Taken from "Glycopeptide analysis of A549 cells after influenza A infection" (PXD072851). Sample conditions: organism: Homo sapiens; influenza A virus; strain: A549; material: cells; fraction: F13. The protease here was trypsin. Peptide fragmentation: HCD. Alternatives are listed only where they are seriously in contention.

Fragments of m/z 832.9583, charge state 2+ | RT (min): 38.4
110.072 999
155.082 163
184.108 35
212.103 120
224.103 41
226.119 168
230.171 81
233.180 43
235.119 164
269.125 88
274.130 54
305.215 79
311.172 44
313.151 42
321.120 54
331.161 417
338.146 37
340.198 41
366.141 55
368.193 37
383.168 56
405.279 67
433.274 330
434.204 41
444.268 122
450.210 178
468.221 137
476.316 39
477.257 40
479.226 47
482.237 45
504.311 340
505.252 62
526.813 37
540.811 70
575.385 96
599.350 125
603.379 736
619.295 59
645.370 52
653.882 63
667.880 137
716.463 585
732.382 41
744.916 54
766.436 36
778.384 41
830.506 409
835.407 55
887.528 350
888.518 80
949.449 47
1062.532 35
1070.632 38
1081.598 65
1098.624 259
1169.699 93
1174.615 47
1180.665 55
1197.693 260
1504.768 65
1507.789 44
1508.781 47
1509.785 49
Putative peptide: [TMTpro]-QAVINGPNVHPGAS - firm
Theoretical neutral mass: 1663.8967 Da; Precursor error: +3.2 ppm; Explained intensity: 81%; Bond coverage: 10 of 13; Observed mass: 1663.902 Da; Cleavage: one end was not made by the enzyme; Order not shown by the fragments: P7-N8, P11-G12, A13-S14
Marked peaks: 110.072: imm H; 155.082: internal-GP; 184.108: internal-PN-CO; 212.103: internal-PN; 226.119: internal-PGA; 235.119: internal-HP; 269.125: internal-NGP; 305.215: intact tag; 311.172: internal-PNV; 313.151: y4-H2O; 331.161: y4; 368.193: internal-GPNV; 383.168: internal-NGPN; 405.279: a1; 433.274: b1; 450.210: y5-H2O; 468.221: y5; 476.316: a2; 504.311: b2; 575.385: a3; 603.379: b3; 667.880: b10++; 716.463: b4; 744.916: b12++; 778.384: y8; 830.506: b5; 835.407: y9; 887.528: b6; 949.449: y10; 1062.532: y11; 1070.632: a8; 1081.598: b8-NH3; 1098.624: b8; 1169.699: a9; 1180.665: b9-NH3; 1197.693: b9